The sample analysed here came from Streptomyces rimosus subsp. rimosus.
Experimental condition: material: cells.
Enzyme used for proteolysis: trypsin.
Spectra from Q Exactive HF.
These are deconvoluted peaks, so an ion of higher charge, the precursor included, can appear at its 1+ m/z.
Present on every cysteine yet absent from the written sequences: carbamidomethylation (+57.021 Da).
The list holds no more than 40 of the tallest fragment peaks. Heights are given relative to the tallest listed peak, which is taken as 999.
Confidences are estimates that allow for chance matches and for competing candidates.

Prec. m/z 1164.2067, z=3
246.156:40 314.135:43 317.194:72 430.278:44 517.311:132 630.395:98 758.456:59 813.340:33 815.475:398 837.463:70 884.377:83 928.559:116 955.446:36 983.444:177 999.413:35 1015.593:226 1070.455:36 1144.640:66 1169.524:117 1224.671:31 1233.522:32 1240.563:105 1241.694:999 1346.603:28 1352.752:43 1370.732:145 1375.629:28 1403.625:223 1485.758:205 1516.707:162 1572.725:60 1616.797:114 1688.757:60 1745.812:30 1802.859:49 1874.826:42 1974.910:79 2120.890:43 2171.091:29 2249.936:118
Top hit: GIADTSDSHVWAYLGDGEMDEPESLGQLSLAAR, very strong, 99%
Elemental formula: C149H228N40O55S; Theoretical neutral mass: 3489.5994 Da; Precursor error: -0.3 ppm; Protein's organism: Streptomyces rimosus; Observed mass: 3489.598 Da; Order not shown by the fragments: G1-H9, G15-D16, G17-E18, A32-R33
Ions assigned: y(2) at 246.156 | y(3) at 317.194 | y(4) at 430.278 | y(5) at 517.311 | y(6) at 630.395 | y(7) at 758.456 | y(8) at 815.475 | y(9) at 928.559 | y(10) at 1015.593 | y(11) at 1144.640 | y(12) at 1241.694 | y(13) at 1370.732 | y(14) at 1485.758 | y(15) at 1616.797 | y(17) at 1802.859 | y(19) at 1974.910 | b(9) at 884.377 | b(10) at 983.444 | b(11) at 1169.524 | b(12) at 1240.563 | b(13) at 1403.625 | b(14) at 1516.707 | b(16) at 1688.757 | b(18) at 1874.826 | b(20) at 2120.890 | b(21) at 2249.936 | y(12)-NH3 at 1224.671 | a(10) at 955.446 | a(13) at 1375.629 | prec 2+ at 1745.812 | internal-PES at 314.135